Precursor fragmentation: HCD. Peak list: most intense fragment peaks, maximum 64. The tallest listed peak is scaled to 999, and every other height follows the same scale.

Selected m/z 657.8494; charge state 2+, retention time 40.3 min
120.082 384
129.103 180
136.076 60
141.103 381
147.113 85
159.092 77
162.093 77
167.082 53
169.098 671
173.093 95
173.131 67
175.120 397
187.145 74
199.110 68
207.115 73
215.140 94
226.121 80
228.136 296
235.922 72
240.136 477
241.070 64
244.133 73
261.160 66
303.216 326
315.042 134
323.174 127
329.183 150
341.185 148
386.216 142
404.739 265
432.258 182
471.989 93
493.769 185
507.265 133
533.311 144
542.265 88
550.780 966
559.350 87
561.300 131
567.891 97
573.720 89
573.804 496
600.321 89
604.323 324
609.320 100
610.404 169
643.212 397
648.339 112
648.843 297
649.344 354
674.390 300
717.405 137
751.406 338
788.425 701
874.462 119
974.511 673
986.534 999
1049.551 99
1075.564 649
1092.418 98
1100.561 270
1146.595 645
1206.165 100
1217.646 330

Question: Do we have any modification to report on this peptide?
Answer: No, none to report.

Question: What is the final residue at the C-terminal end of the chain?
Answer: R = arginine.

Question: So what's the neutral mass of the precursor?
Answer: With 1.00728 as the proton mass, (m/z − 1.00728) × 2 = 1313.684 Da.

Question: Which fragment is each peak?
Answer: 175.120 is y1 | 303.216 is y2 | 432.258 is y3 | 561.300 is y4 | 674.390 is y5 | 788.425 is y6 | 974.511 is y7 | 1075.564 is y8 | 1146.595 is y9 | 573.804 is y9++ | 1217.646 is y10 | 609.320 is y10++ | 169.098 is b2 | 240.136 is b3 | 341.185 is b4 | 329.183 is y5-NH3++ | 600.321 is y10-H2O++ | 323.174 is b4-H2O | 141.103 is a2 | 648.843 is precursor-H2O++ | 649.344 is precursor-NH3++ | 173.093 is int. AT | 226.121 is int. AAT-H2O | 228.136 is int. NL | 244.133 is int. AAT | 159.092 is imm W

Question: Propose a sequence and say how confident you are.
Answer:
* PAATWNLEEKR | 0.99

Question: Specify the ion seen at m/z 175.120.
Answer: m/z 175.120 corresponds to y1, i.e. the last residue (R), charge 1+.

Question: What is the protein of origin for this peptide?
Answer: F-BAR domain only protein 1 (FCHO1, O14526), residues 805 to 815.